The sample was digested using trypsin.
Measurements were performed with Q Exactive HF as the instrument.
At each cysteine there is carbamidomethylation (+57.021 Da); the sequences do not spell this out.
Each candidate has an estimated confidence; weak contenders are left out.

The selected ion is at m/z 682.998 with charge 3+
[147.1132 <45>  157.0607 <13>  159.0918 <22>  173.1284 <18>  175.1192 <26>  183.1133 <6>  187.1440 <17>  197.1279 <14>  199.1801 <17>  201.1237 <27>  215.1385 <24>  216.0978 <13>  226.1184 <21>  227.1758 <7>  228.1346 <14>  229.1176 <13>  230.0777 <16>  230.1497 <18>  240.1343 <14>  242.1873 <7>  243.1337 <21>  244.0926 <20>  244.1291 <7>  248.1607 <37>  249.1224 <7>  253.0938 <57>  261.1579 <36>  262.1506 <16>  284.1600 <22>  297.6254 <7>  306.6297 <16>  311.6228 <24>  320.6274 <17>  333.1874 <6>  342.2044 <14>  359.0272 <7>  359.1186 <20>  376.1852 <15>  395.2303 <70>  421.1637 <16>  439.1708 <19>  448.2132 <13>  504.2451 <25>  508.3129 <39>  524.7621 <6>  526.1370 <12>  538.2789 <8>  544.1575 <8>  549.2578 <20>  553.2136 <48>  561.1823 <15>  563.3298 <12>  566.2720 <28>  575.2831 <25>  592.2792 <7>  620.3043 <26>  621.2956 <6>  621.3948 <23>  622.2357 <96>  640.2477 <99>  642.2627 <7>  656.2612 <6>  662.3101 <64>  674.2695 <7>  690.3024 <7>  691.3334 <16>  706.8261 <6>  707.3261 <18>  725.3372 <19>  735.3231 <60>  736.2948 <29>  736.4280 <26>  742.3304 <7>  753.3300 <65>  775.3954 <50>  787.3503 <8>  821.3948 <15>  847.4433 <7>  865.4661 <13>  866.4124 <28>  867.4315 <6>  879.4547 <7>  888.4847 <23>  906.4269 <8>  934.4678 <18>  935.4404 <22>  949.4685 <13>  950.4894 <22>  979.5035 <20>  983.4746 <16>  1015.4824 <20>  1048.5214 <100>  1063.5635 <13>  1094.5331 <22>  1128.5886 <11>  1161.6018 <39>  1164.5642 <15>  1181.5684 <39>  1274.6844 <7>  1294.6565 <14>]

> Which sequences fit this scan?
HDWNSLLSDNEDLLFTK
Match probability: 0.99

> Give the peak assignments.
y1+ 147.1132
W immonium 159.0918
int SL-CO 173.1284
int SL-H2O 183.1133
int LL-CO 199.1801
int SL 201.1237
int NE-CO 216.0978
int LL 227.1758
int DL 229.1176
int DN 230.0777
y2-H2O+ 230.1497
int NE 244.0926
y2+ 248.1607
int FT 249.1224
b2+ 253.0938
b5-H2O++ 311.6228
b5++ 320.6274
int DLL 342.2044
int DNE 359.1186
y3+ 395.2303
b3-H2O+ 421.1637
b3+ 439.1708
y4+ 508.3129
b4+ 553.2136
y5+ 621.3948
b5-H2O+ 622.2357
b5+ 640.2477
a6+ 725.3372
b6-H2O+ 735.3231
b6-NH3+ 736.2948
y6+ 736.4280
b6+ 753.3300
y7-H2O+ 847.4433
y7+ 865.4661
b7+ 866.4124
b8-H2O+ 935.4404
y8+ 979.5035
y9+ 1094.5331
y10+ 1181.5684
y11+ 1294.6565
Likely co-fragmented peptide: IEWHPSALNILLSAGADNK (3+, m/z 683.70): b2+ 243.1337, y2+ 261.1579, y3+ 376.1852, y5+ 504.2451, b4+ 566.2720, y7+ 662.3101, y8+ 775.3954, b7+ 821.3948, y9+ 888.4847, b9+ 1048.5214, b10+ 1161.6018, b11+ 1274.6844